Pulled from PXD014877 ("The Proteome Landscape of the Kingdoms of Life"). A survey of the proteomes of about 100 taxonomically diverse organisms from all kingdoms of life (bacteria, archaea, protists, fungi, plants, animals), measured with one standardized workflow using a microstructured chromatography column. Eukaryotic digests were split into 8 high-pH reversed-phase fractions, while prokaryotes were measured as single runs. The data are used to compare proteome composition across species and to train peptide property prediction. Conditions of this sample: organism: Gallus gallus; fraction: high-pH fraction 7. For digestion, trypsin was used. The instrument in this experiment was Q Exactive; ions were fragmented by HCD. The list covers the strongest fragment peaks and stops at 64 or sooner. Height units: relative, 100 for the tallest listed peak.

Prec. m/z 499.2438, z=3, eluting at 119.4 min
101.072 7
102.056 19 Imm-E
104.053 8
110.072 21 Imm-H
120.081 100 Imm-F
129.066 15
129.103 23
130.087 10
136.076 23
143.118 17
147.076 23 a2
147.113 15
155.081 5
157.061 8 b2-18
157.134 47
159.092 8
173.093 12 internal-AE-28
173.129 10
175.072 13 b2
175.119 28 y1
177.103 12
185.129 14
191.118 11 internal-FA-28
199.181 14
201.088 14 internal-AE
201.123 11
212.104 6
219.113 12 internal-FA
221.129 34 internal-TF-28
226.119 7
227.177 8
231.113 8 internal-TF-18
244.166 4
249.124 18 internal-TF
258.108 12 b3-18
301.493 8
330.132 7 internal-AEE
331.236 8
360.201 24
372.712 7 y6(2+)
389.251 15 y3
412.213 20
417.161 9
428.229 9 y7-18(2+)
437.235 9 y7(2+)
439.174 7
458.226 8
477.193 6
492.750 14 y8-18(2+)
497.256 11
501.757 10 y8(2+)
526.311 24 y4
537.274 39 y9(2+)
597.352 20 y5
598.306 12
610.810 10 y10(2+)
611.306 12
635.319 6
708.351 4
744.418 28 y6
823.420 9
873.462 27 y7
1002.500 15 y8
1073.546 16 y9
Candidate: SSTFAEEFAHTLR - high
Modified residues: none
Elemental formula: C66H98N18O22
Calculated monoisotopic mass: 1494.7103 Da
Mass error: -0.5 ppm
Share of listed intensity explained: 59%
Cleavages seen: 10 of 12
Protein match: WASH complex subunit 4 (WASHC4, A0A8V0YBS7)
Location: 281-293
Protein's organism: Gallus gallus